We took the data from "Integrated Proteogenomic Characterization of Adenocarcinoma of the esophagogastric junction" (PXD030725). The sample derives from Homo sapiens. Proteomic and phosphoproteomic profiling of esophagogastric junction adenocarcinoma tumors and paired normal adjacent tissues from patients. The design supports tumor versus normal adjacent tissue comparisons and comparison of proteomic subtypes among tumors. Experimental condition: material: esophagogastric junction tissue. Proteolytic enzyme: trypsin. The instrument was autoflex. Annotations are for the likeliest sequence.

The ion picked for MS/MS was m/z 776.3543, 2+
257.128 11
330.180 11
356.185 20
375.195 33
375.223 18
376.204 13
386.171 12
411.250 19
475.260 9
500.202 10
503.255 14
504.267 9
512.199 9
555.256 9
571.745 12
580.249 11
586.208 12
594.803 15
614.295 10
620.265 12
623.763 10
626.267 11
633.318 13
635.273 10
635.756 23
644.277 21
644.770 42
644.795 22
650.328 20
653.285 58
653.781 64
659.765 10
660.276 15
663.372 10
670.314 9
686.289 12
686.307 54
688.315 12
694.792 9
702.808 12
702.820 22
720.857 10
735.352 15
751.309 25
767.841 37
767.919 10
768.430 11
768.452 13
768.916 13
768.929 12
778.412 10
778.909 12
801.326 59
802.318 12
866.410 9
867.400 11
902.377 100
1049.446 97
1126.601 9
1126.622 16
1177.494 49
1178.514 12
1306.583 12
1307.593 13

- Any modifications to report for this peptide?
  No, nothing to report.

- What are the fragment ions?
  555.256 y(4), 686.307 y(5), 801.326 y(6), 902.377 y(7), 1049.446 y(8), 1177.494 y(9), 653.285 y(10)++, 702.820 y(11)++, 503.255 b(4), 650.328 b(5), 866.410 b(7), 580.249 y(9)-H2O++, 644.277 y(10)-H2O++, 644.770 y(10)-NH3++, 623.763 b(10)-NH3++, 767.841 precursor-NH3++, 653.781 y(10)++ M+1

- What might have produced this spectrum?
  * FVQQFTDMEHNR (99%)

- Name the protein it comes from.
  Fatty acid synthase (FASN, P49327), residues 2371 to 2382.

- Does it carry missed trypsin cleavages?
  There are none.

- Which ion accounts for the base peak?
  Peak at m/z 902.377, assigned y(7): the last 7 residues (TDMEHNR), charge 1+.